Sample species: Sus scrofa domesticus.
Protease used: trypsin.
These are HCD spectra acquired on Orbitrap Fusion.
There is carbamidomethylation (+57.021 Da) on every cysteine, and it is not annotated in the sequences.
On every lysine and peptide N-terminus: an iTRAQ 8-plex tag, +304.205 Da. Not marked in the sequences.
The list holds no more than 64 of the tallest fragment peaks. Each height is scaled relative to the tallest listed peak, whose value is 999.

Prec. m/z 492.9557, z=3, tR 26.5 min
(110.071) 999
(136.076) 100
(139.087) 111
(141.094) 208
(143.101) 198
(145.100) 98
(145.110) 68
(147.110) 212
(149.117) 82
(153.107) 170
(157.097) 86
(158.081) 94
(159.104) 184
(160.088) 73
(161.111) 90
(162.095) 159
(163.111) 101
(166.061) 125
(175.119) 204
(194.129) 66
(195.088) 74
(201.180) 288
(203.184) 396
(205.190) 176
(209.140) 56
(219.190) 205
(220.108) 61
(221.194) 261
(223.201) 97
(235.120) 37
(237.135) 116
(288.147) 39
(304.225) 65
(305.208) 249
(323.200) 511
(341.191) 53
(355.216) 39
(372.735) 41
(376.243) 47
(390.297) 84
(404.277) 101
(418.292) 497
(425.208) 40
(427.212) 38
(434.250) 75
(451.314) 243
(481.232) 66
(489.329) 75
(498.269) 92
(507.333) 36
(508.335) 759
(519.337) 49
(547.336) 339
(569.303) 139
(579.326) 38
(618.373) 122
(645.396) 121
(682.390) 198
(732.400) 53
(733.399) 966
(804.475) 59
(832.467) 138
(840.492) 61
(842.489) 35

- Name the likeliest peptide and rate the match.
  1. LEADVHGK	99%

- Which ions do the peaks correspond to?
  451.31: y1+ +K | 508.34: y2+ +G | 645.40: y3+ +H | 323.20: y3++ | 372.74: y4++ +V | 418.29: b1+ +L | 547.34: b2+ +E | 618.37: b3+ +A | 733.40: b4+ +D | 832.47: b5+ +V | 390.30: a1+ | 519.34: a2+ | 804.48: a5+ | 195.09: int(HG) | 209.14: int(VH-CO) | 237.14: int(VH) | 110.07: imm. H